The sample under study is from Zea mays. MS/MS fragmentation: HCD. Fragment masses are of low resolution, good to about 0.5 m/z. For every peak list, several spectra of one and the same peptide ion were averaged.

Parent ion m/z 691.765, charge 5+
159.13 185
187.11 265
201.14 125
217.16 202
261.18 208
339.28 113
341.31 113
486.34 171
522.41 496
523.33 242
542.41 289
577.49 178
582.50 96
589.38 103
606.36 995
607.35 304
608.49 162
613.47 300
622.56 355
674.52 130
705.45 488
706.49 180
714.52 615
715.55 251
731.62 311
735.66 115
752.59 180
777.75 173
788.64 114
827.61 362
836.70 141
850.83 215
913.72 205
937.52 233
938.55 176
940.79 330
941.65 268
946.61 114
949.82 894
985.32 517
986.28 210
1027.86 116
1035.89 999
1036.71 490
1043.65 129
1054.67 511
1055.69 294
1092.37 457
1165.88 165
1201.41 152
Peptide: PHDGQAVYSVAFLTAPERPNHINLITAGPVNR (confidence 0.90)
Modifications: none; Elemental formula: C154H240N46O45; Calculated monoisotopic mass: 3453.7906 Da; Intensity explained: 62%; Bonds covered: 14 of 31
Peaks accounted for: {"y5": 542.41, "y6": 613.47, "y7": 714.52, "y8": 827.61, "y9": 940.79, "y10": 1054.67, "y15^2": 836.70, "y17^2": 949.82, "y18^2": 985.32, "y19^2": 1035.89, "y20^2": 1092.37, "y21^2": 1165.88, "y21^3": 777.75, "b6": 606.36, "b7": 705.45, "b2-H2O": 217.16, "b6-NH3": 589.38, "b9-H2O": 937.52, "y22^2 or b22^2": 1201.41, "b6 iso1": 607.35, "b7 iso1": 706.49, "y7 iso1": 715.55, "y10 iso1": 1055.69}